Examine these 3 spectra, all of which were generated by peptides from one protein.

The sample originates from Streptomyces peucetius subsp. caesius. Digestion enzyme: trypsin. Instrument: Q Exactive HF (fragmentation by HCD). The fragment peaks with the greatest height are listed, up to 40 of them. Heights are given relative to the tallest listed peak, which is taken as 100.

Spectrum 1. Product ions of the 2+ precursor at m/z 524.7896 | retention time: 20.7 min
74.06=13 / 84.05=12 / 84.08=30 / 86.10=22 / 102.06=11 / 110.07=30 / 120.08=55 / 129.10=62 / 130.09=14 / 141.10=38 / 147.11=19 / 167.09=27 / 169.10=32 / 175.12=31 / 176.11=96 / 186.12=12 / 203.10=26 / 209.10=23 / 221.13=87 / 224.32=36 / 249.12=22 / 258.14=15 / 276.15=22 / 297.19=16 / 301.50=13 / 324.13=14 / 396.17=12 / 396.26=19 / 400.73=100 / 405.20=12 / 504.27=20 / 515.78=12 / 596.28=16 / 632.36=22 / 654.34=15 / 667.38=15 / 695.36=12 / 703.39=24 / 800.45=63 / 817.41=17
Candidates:
#1 FTPAKVEEK, 99%
Marked peaks: 400.73 y7(2+) | 221.13 a2 | 800.45 y7 | 129.10 y1-H2O | 120.08 Imm-F | 141.10 PA-CO internal | 169.10 PA internal | 84.08 Imm-K-NH3 | 703.39 y6 | 632.36 y5 | 276.15 y2 | 249.12 b2 | 504.27 y4 | 147.11 y1 | 396.26 PAKV internal | 297.19 PAK internal | 258.14 y2-H2O | 654.34 PAKVEE internal | 130.09 y1-NH3 | 74.06 Imm-T | 515.78 precursor-H2O(2+) | 84.05 Imm-E-H2O | 405.20 y3 | 102.06 Imm-E

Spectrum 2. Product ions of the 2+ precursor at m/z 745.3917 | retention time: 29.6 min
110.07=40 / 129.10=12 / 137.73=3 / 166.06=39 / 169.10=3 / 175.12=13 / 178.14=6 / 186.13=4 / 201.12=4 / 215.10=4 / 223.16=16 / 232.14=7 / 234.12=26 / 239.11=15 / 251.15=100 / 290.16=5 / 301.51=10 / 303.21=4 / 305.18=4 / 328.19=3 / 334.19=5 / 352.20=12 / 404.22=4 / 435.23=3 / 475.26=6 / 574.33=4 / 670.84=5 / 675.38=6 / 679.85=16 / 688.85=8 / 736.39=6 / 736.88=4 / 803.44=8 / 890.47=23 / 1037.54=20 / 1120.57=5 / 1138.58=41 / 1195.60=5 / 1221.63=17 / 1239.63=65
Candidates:
#1 IHTTFSQTVAATGR, 99%
Marked peaks: 251.15 b2 | 1239.63 y12 | 1138.58 y11 | 110.07 Imm-H | 890.47 y9 | 1037.54 y10 | 1221.63 y12-H2O | 223.16 a2 | 679.85 y13-H2O(2+) | 239.11 HT internal | 175.12 y1 | 352.20 b3 | 803.44 y8 | 688.85 y13(2+) | 232.14 y2 | 475.26 y5 | 675.38 y7 | 736.39 precursor-H2O(2+) | 1120.57 y11-H2O | 334.19 b3-H2O | 404.22 y4 | 736.88 precursor-NH3(2+) | 201.12 TV internal | 574.33 y6 | 435.23 b4-H2O

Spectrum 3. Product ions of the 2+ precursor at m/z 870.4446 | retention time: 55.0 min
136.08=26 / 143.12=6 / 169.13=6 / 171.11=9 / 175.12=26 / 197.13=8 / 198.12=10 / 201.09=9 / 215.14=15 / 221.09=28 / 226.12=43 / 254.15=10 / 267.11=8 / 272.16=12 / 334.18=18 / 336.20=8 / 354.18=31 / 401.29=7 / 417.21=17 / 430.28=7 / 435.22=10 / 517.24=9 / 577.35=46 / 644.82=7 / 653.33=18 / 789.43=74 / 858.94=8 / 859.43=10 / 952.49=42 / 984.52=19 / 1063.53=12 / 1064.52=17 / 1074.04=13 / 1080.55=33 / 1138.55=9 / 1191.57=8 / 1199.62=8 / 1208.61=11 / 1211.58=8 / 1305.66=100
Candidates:
#1 YGLTPQQYPDFAALR, 99%
Marked peaks: 1305.66 y11 | 789.43 y7 | 577.35 y5 | 226.12 PQ internal | 952.49 y8 | 1080.55 y9 | 354.18 PQQ internal | 221.09 b2 | 136.08 Imm-Y | 175.12 y1 | 653.33 y11(2+) | 334.18 b3 | 417.21 b4-H2O | 215.14 LT internal | 1063.53 y9-NH3 | 272.16 GLT internal | 1208.61 y10 | 435.22 b4 | 254.15 GLT-H2O internal | 198.12 PQ-CO internal | 171.11 GL internal | 197.13 LT-H2O internal | 430.28 y4 | 644.82 y11-NH3(2+) | 143.12 GL-CO internal

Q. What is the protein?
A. DNA polymerase I (polA, A0ABY6I3S5).

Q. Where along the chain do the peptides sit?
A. FTPAKVEEK (173-181), YGLTPQQYPDFAALR (182-196), IHTTFSQTVAATGR (627-640).

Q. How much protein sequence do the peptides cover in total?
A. Of 902 residues, they cover 38 (4%).